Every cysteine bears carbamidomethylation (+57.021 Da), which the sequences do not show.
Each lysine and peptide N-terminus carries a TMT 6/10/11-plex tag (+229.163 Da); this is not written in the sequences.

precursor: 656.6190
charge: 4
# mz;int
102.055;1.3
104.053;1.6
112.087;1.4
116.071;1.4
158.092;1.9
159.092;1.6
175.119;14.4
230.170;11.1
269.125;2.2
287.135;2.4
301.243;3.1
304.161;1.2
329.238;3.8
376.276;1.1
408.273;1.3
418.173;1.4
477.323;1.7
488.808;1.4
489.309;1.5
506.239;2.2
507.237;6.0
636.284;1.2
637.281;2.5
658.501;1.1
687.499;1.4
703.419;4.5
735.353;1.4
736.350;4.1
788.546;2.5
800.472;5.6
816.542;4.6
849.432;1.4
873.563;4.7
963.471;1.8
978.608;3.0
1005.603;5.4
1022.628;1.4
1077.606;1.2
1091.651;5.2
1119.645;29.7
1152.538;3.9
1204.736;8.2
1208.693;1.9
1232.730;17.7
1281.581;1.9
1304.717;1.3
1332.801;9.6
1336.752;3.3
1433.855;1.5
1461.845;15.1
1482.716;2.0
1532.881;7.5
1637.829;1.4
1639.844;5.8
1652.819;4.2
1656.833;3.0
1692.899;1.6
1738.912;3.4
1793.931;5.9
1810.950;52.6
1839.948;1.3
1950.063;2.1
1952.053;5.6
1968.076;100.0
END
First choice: YLDKTEQWSTLPPETK (high)
Formula: C112[13C]12H194N23[15N]3O35 | Error: -1.7 ppm | Share of listed intensity explained: 9% | Bond coverage: 7 of 15 | Neutral mass: 2622.447 Da | Order taken from the database: Y1-K4, T5-E6, W8-L11, P13-E14
Peaks accounted for:
whole tag 230.170
y(5) 800.472
y(4) 703.419
b(7) 1336.752
b(4) 978.608
b(6) 1208.693
y(2) 477.323
b(10)-H2O 1692.899
immonium W 159.092
immonium E 102.055
y(1) 376.276

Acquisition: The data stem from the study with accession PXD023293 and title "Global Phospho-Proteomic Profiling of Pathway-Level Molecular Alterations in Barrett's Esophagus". Taxon: Homo sapiens. Sample conditions: material: esophageal biopsy; multiplexed: Barrett's esophagus, paired adjacent normal and non-Barrett's control biopsies. The proteins were cleaved with trypsin. The mass spectrometer was Q Exactive HF-X. Where isotope peaks gave a fragment's charge, it was converted to its singly charged m/z.